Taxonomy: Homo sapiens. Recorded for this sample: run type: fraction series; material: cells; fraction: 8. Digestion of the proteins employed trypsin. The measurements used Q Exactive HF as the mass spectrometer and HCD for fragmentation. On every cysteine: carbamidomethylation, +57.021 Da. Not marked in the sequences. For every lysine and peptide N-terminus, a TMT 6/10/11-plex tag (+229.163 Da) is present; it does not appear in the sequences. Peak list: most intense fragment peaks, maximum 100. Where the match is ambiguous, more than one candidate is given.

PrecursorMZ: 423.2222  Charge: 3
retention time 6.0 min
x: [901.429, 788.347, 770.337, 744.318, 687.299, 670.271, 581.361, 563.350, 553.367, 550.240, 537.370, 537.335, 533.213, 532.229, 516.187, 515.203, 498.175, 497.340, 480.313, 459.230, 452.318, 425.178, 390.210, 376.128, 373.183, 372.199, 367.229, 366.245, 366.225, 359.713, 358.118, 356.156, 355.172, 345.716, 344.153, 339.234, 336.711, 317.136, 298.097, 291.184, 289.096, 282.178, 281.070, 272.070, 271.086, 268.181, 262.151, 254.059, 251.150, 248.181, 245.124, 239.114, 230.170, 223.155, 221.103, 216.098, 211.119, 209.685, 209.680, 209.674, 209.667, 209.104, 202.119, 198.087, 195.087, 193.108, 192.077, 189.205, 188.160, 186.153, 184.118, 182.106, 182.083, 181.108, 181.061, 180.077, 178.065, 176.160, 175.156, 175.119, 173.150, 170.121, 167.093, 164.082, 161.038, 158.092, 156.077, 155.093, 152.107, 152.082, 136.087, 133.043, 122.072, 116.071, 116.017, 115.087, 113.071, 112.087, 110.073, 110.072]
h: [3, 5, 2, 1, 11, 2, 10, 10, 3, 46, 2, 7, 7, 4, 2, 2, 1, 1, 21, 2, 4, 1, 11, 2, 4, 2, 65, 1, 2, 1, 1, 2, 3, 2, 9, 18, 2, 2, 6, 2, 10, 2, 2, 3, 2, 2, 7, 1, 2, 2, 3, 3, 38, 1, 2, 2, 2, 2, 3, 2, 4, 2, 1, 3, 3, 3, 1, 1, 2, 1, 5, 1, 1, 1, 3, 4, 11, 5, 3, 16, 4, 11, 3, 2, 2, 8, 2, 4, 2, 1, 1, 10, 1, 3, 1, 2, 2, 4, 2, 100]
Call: HLTHCQSR, confident, 99%
Modified residues: only the fixed ones
Chemical formula: C49[13C]4H87N18[15N]O15S
Precursor mass error: -0.5 ppm
Observed mass: 1266.645 Da
What each peak is: 110.07 -> H immonium | 112.09 -> R-NH3 immonium | 133.04 -> C(cam) immonium | 158.09 -> y1-NH3 | 175.12 -> y1 | 184.12 -> b1²⁺ | 198.09 -> internal-QS-H2O | 211.12 -> internal-TH-CO | 216.10 -> internal-QS | 221.10 -> internal-TH-H2O | 230.17 -> cleaved tag | 239.11 -> internal-TH | 245.12 -> y2-NH3 | 262.15 -> y2 | 282.18 -> b3-H2O²⁺ | 289.10 -> internal-CQ | 291.18 -> b3²⁺ | 298.10 -> internal-HC | 339.23 -> a1 | 344.15 -> y5²⁺ | 358.12 -> internal-CQS-H2O | 359.71 -> b4²⁺ | 367.23 -> b1 | 372.20 -> y3-H2O | 373.18 -> y3-NH3 | 376.13 -> internal-CQS | 390.21 -> y3 | 452.32 -> a2 | 480.31 -> b2 | 532.23 -> y4-H2O | 533.21 -> y4-NH3 | 550.24 -> y4 | 553.37 -> a3 | 563.35 -> b3-H2O | 581.36 -> b3 | 670.27 -> y5-NH3 | 687.30 -> y5 | 770.34 -> y6-H2O | 788.35 -> y6 | 901.43 -> y7